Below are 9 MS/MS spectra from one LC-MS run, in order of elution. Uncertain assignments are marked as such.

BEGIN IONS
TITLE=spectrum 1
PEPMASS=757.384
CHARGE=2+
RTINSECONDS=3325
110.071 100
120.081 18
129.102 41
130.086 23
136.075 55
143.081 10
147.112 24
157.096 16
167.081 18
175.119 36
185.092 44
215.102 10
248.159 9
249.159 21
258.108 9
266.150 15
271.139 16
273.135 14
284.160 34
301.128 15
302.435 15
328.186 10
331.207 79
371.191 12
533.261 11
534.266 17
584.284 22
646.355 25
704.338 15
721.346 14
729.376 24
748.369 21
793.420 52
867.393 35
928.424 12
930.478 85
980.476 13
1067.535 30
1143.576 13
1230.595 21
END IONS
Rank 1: [Acetyl]-AAVYHHFISDGVR
Reliability: 80%
Fragment matches:
immonium H: 110.071
immonium F: 120.081
immonium Y: 136.075
a2: 157.096
b2-18: 167.081
y1: 175.119
b2: 185.092
b3-18: 266.150
YH-28 internal: 273.135
b3: 284.160
YH internal: 301.128
y3: 331.207
y5: 533.261
y9^2: 534.266
b5: 584.284
y6: 646.355
b6: 721.346
p-18^2: 748.369
y7: 793.420
y8: 930.478
y9: 1067.535
y10: 1230.595

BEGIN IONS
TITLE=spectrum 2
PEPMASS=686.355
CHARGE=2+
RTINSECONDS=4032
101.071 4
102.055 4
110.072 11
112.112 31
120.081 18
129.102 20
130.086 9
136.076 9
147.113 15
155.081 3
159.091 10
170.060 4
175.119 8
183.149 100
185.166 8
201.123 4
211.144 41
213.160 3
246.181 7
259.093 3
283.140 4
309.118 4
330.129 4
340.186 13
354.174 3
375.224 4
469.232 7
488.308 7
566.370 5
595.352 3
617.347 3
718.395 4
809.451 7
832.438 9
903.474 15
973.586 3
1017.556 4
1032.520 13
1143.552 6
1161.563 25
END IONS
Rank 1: [Delta:H(2)C(2)]-ALEEANTELEVK
Reliability: 80%
Fragment matches:
immonium E: 102.055
y1-18: 129.102
y1-17: 130.086
y1: 147.113
a2: 183.149
b2: 211.144
y2: 246.181
EE internal: 259.093
EEA internal: 330.129
b3: 340.186
y3: 375.224
b4: 469.232
y4: 488.308
y5: 617.347
y6: 718.395
y7: 832.438
y8: 903.474
y9: 1032.520
y10-18: 1143.552
y10: 1161.563

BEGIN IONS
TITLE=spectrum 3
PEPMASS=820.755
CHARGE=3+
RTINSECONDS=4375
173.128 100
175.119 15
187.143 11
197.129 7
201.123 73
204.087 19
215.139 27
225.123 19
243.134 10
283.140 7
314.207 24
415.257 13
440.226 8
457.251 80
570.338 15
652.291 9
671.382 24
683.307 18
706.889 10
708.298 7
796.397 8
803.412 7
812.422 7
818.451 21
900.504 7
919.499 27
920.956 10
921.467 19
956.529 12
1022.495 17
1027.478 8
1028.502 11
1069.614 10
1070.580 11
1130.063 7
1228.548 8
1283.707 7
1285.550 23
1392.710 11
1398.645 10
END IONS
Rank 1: not identified

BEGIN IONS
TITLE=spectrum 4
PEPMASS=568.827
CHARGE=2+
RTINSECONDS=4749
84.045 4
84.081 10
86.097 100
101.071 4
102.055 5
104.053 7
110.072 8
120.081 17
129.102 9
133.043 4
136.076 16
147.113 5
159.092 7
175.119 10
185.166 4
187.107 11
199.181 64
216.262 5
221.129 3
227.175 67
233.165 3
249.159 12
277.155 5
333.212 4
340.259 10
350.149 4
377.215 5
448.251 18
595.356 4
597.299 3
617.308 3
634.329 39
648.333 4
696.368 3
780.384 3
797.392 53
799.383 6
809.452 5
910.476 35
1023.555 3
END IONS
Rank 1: LLIYWASTR[Methyl]
Reliability: 40%
Fragment matches:
immonium L/I: 86.097
immonium Y: 136.076
immonium W: 159.092
a2: 199.181
b2: 227.175
IY-28 internal: 249.159
IY internal: 277.155
b3: 340.259
YW internal: 350.149
y3: 377.215
y4: 448.251
y5-17: 617.308
y5: 634.329
y6: 797.392
y7: 910.476
y8: 1023.555

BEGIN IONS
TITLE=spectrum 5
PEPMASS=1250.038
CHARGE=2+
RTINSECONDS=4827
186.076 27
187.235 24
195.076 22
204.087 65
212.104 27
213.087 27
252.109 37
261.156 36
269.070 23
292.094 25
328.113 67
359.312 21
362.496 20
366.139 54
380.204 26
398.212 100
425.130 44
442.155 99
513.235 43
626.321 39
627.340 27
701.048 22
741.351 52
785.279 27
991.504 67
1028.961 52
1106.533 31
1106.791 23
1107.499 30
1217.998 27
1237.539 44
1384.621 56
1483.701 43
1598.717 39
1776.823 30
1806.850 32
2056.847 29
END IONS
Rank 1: NPDDPDM[Oxidation]VDVFMDHLDIDHNK via the M+1 peak
Reliability: 95%
Mods: oxidation on M7
Formula: C105H156N28O39S2
Explained intensity: 65%
Organism: Homo sapiens
Stretches of unproven order: N1-P2, P5-V8, H14-L15, N20-K21
Fragment matches:
b2-17: 195.076
b2: 212.104
PD internal: 213.087
HN internal: 252.109
y2: 261.156
PDD internal: 328.113
y3-18: 380.204
y3: 398.212
b4-17: 425.130
b4: 442.155
y4: 513.235
y5: 626.321
y6: 741.351
y8: 991.504
y17^2: 1028.961
y9: 1106.533
y10: 1237.539
y11: 1384.621
y12: 1483.701
y13: 1598.717

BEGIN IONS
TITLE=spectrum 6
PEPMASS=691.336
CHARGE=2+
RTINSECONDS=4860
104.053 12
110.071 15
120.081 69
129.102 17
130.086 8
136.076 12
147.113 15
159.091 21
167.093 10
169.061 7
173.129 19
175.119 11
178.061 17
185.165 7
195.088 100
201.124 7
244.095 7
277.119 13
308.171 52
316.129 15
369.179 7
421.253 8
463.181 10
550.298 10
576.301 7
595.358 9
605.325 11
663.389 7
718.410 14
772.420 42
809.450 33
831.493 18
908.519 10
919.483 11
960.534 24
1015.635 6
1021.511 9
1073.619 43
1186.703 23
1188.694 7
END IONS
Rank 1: [Acetyl]-GSFEFPVGDAVSK
Reliability: 35%
Fragment matches:
immonium F: 120.081
y1-18: 129.102
y1-17: 130.086
y1: 147.113
b2-18: 169.061
GDA internal: 244.095
b3-18: 316.129
PVGD internal: 369.179
b4: 463.181
y6: 576.301
y8: 772.420
y9: 919.483

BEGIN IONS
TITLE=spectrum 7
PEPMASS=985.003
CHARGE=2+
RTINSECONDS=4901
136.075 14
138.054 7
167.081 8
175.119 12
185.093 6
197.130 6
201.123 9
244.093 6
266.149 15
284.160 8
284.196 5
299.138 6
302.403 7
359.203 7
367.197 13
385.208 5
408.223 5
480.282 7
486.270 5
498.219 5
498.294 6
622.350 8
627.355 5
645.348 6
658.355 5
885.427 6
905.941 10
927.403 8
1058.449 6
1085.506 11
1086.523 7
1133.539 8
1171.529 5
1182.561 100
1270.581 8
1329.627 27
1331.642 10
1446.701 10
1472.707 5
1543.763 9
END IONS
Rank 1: AAPSVTLFPPSSEELQAN[Ammonia-loss]K
Reliability: 20%
Runners-up: AAPSVTLFPPSSEELQ[Ammonia-loss]ANK, 15%
The doubt is over which residue is modified.
Fragment matches (first sequence):
PSV-18 internal: 266.149
PSV internal: 284.160
PSVT internal: 385.208
b5-18: 408.223
PPSSE internal: 498.219
PSVTL internal: 498.294
b7-18: 622.350
y10: 1085.506
y11: 1182.561
y12: 1329.627
y14: 1543.763

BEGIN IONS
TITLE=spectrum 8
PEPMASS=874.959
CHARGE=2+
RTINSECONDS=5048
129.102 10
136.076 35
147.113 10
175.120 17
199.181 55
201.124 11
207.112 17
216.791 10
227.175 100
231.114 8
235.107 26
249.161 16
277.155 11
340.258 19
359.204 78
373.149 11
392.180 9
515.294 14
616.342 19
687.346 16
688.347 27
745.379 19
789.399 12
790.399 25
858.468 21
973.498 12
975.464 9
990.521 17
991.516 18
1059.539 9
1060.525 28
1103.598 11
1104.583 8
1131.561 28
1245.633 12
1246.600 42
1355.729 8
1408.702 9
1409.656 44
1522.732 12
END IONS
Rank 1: LLIYDASN[Deamidated]LETGVPSR
Reliability: 99%
Mods: deamidation on N8
Formula: C77H125N19O27
Explained intensity: 67%
Organism: Homo sapiens
Stretches of unproven order: G12-V13, P14-S15
Fragment matches:
immonium Y: 136.076
y1: 175.120
a2: 199.181
b2: 227.175
IY-28 internal: 249.161
IY internal: 277.155
b3: 340.258
y3: 359.204
IYD internal: 392.180
y5: 515.294
y6: 616.342
y7: 745.379
y8: 858.468
y9: 973.498
y10: 1060.525
y11: 1131.561
y12: 1246.600
y13: 1409.656
y14: 1522.732

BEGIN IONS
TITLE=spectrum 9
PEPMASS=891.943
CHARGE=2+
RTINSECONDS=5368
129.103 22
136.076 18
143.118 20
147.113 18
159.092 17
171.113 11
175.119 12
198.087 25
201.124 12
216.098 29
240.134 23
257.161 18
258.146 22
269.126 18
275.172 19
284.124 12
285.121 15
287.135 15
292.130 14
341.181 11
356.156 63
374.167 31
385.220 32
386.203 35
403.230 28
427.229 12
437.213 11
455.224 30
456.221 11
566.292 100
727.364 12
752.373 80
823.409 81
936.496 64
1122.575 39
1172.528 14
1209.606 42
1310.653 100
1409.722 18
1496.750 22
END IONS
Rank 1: ASQSISSWLAWYQQK
Reliability: 99%
Mods: none
Formula: C82H119N21O24
Explained intensity: 75%
Organism: Homo sapiens
Stretches of unproven order: A1-Q3, I5-S6
Fragment matches:
y1-18: 129.103
immonium Y: 136.076
y1: 147.113
immonium W: 159.092
SQ-18 internal: 198.087
SI internal: 201.124
SQ internal: 216.098
y2-18: 257.161
y2-17: 258.146
b3-18: 269.126
y2: 275.172
b3: 287.135
YQ internal: 292.130
b4-18: 356.156
b4: 374.167
y3-18: 385.220
y3-17: 386.203
y3: 403.230
y4: 566.292
y5: 752.373
y6: 823.409
y7: 936.496
y8: 1122.575
y9: 1209.606
y11: 1409.722
y12: 1496.750

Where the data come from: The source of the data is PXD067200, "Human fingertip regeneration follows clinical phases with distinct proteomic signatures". Biological source: Homo sapiens. Conditions of this sample: material: wound fluid; clinical group: fingertip amputation wound; treatment: silicone finger cap. Proteins were cut into peptides with trypsin. The instrument was Q Exactive HF.